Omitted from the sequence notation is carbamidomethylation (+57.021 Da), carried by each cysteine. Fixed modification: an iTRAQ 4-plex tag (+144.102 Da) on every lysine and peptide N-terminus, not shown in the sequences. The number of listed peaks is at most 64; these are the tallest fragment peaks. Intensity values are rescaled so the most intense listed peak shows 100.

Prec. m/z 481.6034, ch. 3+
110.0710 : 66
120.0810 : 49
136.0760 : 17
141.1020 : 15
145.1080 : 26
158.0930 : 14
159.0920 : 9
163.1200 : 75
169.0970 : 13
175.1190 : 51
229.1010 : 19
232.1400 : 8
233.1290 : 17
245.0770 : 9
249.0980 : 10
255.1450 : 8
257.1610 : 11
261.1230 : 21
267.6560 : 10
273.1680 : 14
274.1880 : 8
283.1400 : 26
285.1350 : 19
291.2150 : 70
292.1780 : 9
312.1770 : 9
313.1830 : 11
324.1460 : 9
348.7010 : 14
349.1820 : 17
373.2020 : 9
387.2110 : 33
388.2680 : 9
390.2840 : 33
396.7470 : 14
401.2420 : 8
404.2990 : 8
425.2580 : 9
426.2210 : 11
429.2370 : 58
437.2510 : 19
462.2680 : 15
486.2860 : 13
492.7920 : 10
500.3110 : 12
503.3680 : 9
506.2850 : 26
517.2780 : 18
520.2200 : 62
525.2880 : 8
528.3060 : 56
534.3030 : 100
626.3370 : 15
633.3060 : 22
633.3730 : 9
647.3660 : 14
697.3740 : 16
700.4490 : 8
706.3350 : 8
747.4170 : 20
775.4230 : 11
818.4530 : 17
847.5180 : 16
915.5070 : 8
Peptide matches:
* FHVPANVPYVR [99%]
Mods: only the fixed ones | Protein match: Angiotensin-converting enzyme (Ace, P09470) | Protein positions: 1122-1132 | Measured neutral mass: 1441.788 Da
Peak identities: {"110.0710": "H immonium", "120.0810": "F immonium", "136.0760": "Y immonium", "141.1020": "internal PA-CO", "145.1080": "cleaved tag", "158.0930": "y1-NH3", "169.0970": "internal PA", "175.1190": "y1", "233.1290": "internal PY-CO", "257.1610": "y2-NH3", "261.1230": "internal PY", "267.6560": "y4 2+", "274.1880": "y2", "283.1400": "internal PAN", "292.1780": "b1", "313.1830": "b4 2+", "348.7010": "b5 2+", "401.2420": "a2", "429.2370": "b2", "437.2510": "y3", "500.3110": "a3", "517.2780": "y4-NH3", "528.3060": "b3", "534.3030": "y4", "626.3370": "b10-NH3 2+", "633.3730": "y5", "747.4170": "y6", "818.4530": "y7", "915.5070": "y8"}

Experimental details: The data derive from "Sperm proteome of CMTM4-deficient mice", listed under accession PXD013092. The sample was obtained from Mus musculus. Sample conditions: material: sperm; itraq mix: Cmtm4 knockout and wild type. Protein digestion was performed with trypsin. Instrument used: Q Exactive.